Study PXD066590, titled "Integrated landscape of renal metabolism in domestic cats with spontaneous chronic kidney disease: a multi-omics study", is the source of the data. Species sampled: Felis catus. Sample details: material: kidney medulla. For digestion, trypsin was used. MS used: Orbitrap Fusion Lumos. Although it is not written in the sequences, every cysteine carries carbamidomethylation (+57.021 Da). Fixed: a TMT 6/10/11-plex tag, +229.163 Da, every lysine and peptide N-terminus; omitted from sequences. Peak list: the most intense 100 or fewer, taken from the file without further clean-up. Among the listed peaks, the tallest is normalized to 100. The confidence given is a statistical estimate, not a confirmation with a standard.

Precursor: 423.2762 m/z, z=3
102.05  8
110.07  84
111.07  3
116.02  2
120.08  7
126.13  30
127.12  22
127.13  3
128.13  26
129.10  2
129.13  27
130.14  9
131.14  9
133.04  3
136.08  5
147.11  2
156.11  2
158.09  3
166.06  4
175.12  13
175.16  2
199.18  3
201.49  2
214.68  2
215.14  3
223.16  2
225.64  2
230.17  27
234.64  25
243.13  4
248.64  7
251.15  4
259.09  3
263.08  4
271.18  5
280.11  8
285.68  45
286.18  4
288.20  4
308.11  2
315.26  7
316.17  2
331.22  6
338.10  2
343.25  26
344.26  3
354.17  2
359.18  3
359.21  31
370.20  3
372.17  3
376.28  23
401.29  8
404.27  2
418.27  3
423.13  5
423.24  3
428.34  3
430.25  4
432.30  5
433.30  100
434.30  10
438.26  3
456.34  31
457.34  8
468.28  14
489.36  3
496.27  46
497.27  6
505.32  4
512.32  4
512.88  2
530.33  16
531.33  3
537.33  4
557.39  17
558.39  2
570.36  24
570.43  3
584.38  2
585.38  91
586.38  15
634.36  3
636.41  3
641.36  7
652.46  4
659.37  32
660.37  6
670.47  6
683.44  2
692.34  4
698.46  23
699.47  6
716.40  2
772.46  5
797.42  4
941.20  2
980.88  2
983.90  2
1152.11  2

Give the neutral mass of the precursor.
It comes to 1266.807 Da, via (m/z − 1.00728) × 3.

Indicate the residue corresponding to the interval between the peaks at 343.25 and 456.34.
Peak-to-peak difference 113.09; matches leucine or isoleucine (L/I), residue mass 113.08.

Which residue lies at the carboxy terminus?
That is lysine (K).

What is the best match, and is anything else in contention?
LIEIHGK
Confidence in the match: 98%
Other candidates: none close

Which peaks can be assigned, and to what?
m/z 102.05: imm(E)
m/z 110.07: imm(H)
m/z 111.07: imm(H) M+1
m/z 126.13: reporter
m/z 127.12: reporter
m/z 127.13: reporter
m/z 128.13: reporter
m/z 129.13: reporter
m/z 130.14: reporter
m/z 131.14: reporter
m/z 215.14: IE-CO internal
m/z 223.16: IH-CO internal
m/z 230.17: whole tag
m/z 243.13: IE internal
m/z 251.15: IH internal
m/z 285.68: y3^2+
m/z 286.18: y3^2+ M+1
m/z 315.26: a1
m/z 343.25: b1
m/z 344.26: b1 M+1
m/z 376.28: y1
m/z 418.27: b5^2+
m/z 428.34: a2
m/z 433.30: y2
m/z 434.30: y2 M+1
m/z 456.34: b2
m/z 457.34: b2 M+1
m/z 557.39: a3
m/z 558.39: a3 M+1
m/z 570.36: y3
m/z 585.38: b3
m/z 586.38: b3 M+1
m/z 670.47: a4
m/z 683.44: y4
m/z 698.46: b4
m/z 699.47: b4 M+1
Further peaks fit a co-eluting peptide: EHIEELLR/3 at m/z 423.24, with y1 175.12, y2 288.20, y3 401.29, b2 496.27, y4 530.33, y5 659.37, y6 772.46